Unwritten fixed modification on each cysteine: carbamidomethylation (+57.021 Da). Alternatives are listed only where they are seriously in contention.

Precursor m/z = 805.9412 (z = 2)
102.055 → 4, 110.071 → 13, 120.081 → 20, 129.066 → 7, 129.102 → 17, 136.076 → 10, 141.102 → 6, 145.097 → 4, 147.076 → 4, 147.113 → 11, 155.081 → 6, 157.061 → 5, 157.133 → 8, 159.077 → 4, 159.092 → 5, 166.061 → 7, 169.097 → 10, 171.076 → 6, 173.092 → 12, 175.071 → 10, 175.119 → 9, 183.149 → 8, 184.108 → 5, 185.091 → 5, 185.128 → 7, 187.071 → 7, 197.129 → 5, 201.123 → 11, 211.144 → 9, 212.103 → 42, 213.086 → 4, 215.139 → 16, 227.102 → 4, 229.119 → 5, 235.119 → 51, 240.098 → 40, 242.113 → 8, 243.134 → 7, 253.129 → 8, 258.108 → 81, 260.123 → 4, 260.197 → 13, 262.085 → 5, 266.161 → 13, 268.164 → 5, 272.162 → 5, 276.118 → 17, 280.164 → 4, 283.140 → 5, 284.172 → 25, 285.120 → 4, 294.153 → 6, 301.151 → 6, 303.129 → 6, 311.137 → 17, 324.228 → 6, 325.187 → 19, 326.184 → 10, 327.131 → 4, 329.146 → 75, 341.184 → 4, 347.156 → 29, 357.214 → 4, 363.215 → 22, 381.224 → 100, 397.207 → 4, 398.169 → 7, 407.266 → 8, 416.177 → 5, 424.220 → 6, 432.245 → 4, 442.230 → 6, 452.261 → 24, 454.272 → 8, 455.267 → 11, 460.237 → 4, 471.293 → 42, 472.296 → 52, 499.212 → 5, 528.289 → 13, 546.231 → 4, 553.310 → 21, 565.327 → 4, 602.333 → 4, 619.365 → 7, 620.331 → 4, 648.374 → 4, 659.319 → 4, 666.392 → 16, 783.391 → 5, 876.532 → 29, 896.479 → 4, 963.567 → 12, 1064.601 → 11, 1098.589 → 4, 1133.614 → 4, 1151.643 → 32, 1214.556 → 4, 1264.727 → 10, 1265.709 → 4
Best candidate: SSTAISTSPLLTAPHK
ID confidence: 0.99
Next best: -
Elemental formula: C70H119N19O24
Precursor error: +0.2 ppm
Intensity explained: 60%
Precursor neutral mass: 1609.868 Da
Residues the ladder does not order: P9-L10
Assigned peaks: 110.071 [imm H] | 129.102 [y1-H2O] | 141.102 [AP-CO internal] | 145.097 [TA-CO internal] | 147.076 [a2] | 147.113 [y1] | 155.081 [TA-H2O internal] | 157.061 [b2-H2O] | 157.133 [AI-CO internal] | 169.097 [AP internal] | 173.092 [TA internal] | 175.071 [b2] | 183.149 [PL-CO internal] | 185.091 [SP internal] | 185.128 [AI internal] | 197.129 [LT-H2O internal] | 201.123 [IS internal] | 211.144 [PL internal] | 215.139 [LT internal] | 235.119 [PH internal] | 242.113 [STA-H2O internal] | 258.108 [b3-H2O] | 260.123 [STA internal] | 266.161 [y2-H2O] | 272.162 [AIS internal] | 276.118 [b3] | 284.172 [y2] | 324.228 [PLL internal] | 329.146 [b4-H2O] | 347.156 [b4] | 363.215 [y3-H2O] | 381.224 [y3] | 432.245 [a5] | 442.230 [b5-H2O] | 452.261 [y4] | 460.237 [b5] | 553.310 [y5] | 666.392 [y6] | 876.532 [y8] | 963.567 [y9] | 1064.601 [y10] | 1151.643 [y11] | 1264.727 [y12]

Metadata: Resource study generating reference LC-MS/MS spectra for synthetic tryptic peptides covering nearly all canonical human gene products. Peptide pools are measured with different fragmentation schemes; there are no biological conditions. Recorded for this sample: run type: standard. Fragmentation was done with HCD. Material: synthetic peptides.